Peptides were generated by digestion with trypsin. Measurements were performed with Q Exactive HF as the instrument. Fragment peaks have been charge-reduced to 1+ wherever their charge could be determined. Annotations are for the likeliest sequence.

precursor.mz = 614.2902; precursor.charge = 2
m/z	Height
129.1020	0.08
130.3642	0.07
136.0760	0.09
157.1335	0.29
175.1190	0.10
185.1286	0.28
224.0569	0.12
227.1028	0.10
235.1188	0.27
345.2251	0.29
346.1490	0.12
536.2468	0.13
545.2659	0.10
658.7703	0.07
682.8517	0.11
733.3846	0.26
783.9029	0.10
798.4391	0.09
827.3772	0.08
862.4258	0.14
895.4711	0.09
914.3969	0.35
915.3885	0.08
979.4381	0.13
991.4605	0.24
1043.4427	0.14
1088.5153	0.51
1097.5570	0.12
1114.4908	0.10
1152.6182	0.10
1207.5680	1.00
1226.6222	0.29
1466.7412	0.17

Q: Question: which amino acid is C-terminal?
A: Lysine (K).

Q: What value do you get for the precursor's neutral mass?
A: In daltons, 1226.566, from (m/z − 1.00728) × 2.

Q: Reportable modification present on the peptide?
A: Yes, specifically oxidation on M8.

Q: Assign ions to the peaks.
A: 536.25 y4 | 827.38 y6 | 914.40 y7 | 1043.44 y8 | 1114.49 y9 | 185.13 b2 | 129.10 y1-H2O | 157.13 a2 | 136.08 imm(Y)

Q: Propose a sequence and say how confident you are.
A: {"LAESYQNM[Oxidation]QK": 0.99}

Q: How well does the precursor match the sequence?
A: The expected m/z is 614.2873, making the error +4.6 ppm.

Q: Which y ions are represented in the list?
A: y4, y6, y7, y8 and y9.

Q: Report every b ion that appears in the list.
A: b2.

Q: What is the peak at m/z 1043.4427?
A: The identity of the m/z 1043.4427 peak is y8: the last 8 residues (ESYQNMQK), charge 1+.